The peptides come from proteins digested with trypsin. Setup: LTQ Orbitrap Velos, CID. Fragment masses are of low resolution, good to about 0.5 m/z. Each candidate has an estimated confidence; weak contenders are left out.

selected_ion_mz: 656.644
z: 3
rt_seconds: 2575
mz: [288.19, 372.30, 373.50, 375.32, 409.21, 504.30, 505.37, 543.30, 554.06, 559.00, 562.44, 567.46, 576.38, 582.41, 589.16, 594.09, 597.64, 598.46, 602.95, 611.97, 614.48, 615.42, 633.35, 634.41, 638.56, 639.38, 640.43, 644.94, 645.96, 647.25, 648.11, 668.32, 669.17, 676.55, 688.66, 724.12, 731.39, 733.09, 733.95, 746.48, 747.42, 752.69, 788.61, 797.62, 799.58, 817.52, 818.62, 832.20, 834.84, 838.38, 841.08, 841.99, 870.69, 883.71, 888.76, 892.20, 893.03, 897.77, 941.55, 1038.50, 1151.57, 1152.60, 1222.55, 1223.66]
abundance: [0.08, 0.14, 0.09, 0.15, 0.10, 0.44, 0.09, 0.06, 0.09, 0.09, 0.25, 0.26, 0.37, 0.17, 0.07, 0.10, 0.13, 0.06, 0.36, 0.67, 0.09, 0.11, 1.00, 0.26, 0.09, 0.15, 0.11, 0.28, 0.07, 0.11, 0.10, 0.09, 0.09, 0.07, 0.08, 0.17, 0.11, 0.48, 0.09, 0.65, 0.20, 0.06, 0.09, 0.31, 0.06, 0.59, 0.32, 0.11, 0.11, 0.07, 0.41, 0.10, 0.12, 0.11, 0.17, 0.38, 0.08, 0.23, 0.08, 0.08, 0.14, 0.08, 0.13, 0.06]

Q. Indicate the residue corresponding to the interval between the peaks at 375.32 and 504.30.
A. The distance between the peaks is 128.98, which fits the residue mass of glutamate (E), 129.04.

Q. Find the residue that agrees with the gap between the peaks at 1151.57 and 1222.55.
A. Gap: 70.98 | Match: alanine (A) | Residue mass: 71.04

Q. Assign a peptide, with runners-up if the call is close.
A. GQDYEDKDSIALEESIR (confidence 0.99)

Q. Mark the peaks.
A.
* 288.19 = y2
* 375.32 = y3
* 504.30 = y4
* 633.35 = y5
* 746.48 = y6
* 817.52 = y7
* 688.66 = y12(2+)
* 834.84 = y14(2+)
* 892.20 = y15(2+)
* 1038.50 = b9
* 1151.57 = b10
* 576.38 = b10(2+)
* 1222.55 = b11
* 611.97 = b11(2+)
* 668.32 = b12(2+)
* 733.09 = b13(2+)
* 797.62 = b14(2+)
* 841.08 = b15(2+)
* 897.77 = b16(2+)
* 615.42 = y5-H2O
* 799.58 = y7-H2O
* 602.95 = b11-H2O(2+)
* 724.12 = b13-H2O(2+)
* 788.61 = b14-H2O(2+)
* 505.37 = y4+i
* 634.41 = y5+i
* 747.42 = y6+i
* 818.62 = y7+i
* 1152.60 = b10+i
* 1223.66 = b11+i